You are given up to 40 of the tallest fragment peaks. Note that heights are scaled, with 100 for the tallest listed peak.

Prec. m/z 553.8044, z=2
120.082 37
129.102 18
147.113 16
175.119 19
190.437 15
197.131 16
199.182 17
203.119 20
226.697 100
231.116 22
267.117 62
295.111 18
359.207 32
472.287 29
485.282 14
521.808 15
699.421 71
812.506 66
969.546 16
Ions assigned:
ion	m/z
y(1)+ +R	175.12
y(3)+ +SP	359.21
y(4)+ +L	472.29
y(6)+ +NL	699.42
y(7)+ +L	812.51
b(2)+ +M[Oxidation]F	295.11
b(2)-CH4SO+	231.12
a(2)+	267.12
precursor-CH4SO++	521.81
imm. F	120.08
Possible sequences:
1) M[Oxidation]FLNLLSPR, very strong, 99%
Elemental formula: C50H83N13O13S | Calculated mass: 1105.5954 Da | Precursor error: -1.0 ppm | Explained intensity: 61% | Cleavages seen: 5 of 8 | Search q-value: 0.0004 | Organism: Homo sapiens | Residues the ladder does not order: M1-F2, N4-L5, S7-P8

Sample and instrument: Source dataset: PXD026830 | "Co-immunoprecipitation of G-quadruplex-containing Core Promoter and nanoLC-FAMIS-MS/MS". Sample organism: Homo sapiens. The study asks how G-quadruplex structures in core promoter DNA influence transcription by identifying nuclear proteins that bind a biotin-labeled G4-forming core promoter DNA. Pull-downs with HEK293T nuclear extract were done with or without the G4-stabilizing ligand TMPyP4 (20 µM). Sample conditions: strain: HEK293T; material: nuclear extract; extract: pull-down with biotinylated G4-containing core promoter DNA; treatment: TMPyP4; dose: 20 µM. The enzyme used for digestion was trypsin. Spectra were recorded on Orbitrap Exploris 480 using HCD fragmentation.